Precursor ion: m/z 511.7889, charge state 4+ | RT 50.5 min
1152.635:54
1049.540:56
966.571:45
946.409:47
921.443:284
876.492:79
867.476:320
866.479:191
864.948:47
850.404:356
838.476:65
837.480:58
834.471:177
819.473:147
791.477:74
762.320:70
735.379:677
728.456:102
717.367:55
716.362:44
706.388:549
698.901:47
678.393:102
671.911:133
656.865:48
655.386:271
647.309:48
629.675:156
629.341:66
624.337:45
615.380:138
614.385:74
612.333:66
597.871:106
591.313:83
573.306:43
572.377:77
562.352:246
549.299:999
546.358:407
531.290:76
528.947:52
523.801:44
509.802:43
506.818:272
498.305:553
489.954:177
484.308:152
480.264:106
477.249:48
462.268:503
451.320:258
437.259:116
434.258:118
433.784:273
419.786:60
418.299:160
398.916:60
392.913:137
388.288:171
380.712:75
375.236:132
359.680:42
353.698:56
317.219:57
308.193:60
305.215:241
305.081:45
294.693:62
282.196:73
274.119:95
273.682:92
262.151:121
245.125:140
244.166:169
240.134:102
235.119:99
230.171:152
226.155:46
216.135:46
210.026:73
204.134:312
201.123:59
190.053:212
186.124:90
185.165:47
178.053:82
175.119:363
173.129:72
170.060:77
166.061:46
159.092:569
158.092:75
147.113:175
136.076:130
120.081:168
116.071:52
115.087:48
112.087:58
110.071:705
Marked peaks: y1+ +R = 175.119, y2+ +S = 262.151, y3+ +L = 375.236, y4+ +S = 462.268, y5+ +S = 549.299, y6+ +W = 735.379, y7+ +D = 850.404, y8+ +A = 921.443, b2+ +EK[TMTpro] = 562.352, b5++ +EK[TMTpro]A = 597.871, b5+++ = 398.916, b6++ +D = 655.386, b6+++ = 437.259, y1-NH3+ = 158.092, y2-NH3+ = 245.125, y5-H2O+ = 531.290, y6-H2O+ = 717.367, y6-NH3++ = 359.680, imm(R-NH3) = 112.087, imm(W) = 159.092, whole tag = 305.215
Possible peptides:
1. EK[TMTpro]EK[TMTpro]ADWSSLSR, firm, 99%
Modified residues: a TMTpro tag on K2 and a TMTpro tag on K4
Elemental formula: C77[13C]14H148N20[15N]4O28
Calculated monoisotopic mass: 2043.1246 Da
Error: +0.9 ppm
Intensity explained: 36%
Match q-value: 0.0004
Source protein: Cytochrome c oxidase subunit 4 isoform 1, mitochondrial (Cox4i1, P19783)
Location: 64-75
Order not shown by the fragments: E1-K2, E3-K4

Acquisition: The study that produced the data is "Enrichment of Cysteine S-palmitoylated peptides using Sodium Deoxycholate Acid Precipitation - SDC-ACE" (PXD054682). The study's record names Acyrthosiphon pisum and Mus musculus. Proteolytic enzyme: trypsin. The peptide ions were fragmented by HCD.